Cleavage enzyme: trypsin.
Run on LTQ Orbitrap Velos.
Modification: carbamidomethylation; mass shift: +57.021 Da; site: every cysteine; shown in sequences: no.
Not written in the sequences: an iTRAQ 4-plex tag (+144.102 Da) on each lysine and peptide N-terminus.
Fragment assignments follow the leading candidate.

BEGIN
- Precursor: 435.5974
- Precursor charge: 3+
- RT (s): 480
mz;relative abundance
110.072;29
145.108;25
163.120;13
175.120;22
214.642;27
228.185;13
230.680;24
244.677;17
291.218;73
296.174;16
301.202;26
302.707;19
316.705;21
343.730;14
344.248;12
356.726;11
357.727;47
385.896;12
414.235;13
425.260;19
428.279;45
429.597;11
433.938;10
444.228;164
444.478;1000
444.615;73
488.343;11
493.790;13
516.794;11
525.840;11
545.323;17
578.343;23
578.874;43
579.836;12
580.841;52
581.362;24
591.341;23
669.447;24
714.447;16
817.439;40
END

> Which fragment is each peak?
y1 at 291.218, b4²⁺ at 357.727, y2 at 428.279, y5 at 817.439, H immonium at 110.072, y2²⁺ at 214.642, y3 at 591.341, y6²⁺ at 545.323, b2²⁺ at 244.677, y3²⁺ at 296.174, b4 at 714.447, b2 at 488.343, precursor-H2O³⁺ at 429.597

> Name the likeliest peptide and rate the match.
#1 AKPEYHK, probability 99%

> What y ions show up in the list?
y1, y2, y3, y5 and y6.

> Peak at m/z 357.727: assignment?
The peak at m/z 357.727 comes from b4²⁺, that is, the first 4 residues (AKPE), charge 2+.

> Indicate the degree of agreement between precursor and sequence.
A theoretical m/z of 435.5944 puts the error at +6.9 ppm.